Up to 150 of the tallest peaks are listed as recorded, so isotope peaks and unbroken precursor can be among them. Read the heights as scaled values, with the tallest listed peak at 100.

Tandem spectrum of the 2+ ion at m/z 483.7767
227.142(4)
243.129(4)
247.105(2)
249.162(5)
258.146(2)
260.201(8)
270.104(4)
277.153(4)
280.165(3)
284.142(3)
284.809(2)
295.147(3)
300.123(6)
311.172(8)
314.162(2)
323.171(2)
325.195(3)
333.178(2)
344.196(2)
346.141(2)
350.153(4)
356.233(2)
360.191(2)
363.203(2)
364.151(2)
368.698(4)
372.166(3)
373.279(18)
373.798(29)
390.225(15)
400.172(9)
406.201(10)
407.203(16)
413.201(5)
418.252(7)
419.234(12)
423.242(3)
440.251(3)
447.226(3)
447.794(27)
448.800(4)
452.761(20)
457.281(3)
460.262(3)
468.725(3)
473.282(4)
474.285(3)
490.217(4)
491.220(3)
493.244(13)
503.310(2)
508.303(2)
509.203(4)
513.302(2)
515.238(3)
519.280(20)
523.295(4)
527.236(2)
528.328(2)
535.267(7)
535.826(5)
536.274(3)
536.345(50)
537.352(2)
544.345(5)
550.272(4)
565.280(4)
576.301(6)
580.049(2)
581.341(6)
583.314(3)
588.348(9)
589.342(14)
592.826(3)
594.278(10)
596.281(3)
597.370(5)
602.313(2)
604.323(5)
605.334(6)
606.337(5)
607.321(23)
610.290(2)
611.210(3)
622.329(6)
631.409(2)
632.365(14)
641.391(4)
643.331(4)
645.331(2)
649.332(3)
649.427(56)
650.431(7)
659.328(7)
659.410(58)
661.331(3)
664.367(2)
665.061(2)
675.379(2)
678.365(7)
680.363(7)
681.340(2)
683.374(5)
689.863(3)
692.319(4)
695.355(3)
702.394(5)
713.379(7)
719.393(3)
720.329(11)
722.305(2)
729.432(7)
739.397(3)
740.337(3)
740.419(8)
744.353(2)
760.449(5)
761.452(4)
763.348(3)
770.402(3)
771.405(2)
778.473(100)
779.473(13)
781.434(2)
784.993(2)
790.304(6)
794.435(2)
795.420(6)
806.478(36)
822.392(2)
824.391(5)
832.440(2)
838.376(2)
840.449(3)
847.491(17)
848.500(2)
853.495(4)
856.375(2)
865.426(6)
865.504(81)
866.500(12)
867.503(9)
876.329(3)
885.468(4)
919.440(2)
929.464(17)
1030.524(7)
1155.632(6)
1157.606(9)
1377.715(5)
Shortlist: {"TSELYLIK": "99%"}
PTMs: none
Error: -4.7 ppm
Matched intensity: 36%
Protein: SusD family protein (SAMN05444388_102202, A0A1M5IQ07)
Organism: Flavobacterium johnsoniae
Observed mass: 965.539 Da
Explained peaks: y3 (373.279) | y4 (536.345) | y5 (649.427) | y6 (778.473) | y7 (865.504) | b5 (594.278) | y7-H2O (847.491) | b3-H2O (300.123) | b4-H2O (413.201) | int. ELY (406.201) | int. ELYL (519.280) | y4 isotope (537.352) | y5 isotope (650.431) | y6 isotope (779.473) | y7-H2O isotope (848.500) | y7 isotope (866.500) | y7 2nd isotope (867.503)

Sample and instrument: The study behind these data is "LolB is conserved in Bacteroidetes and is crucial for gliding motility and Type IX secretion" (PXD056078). Sample from Flavobacterium johnsoniae. Proteins were digested with trypsin. Spectra from timsTOF Pro.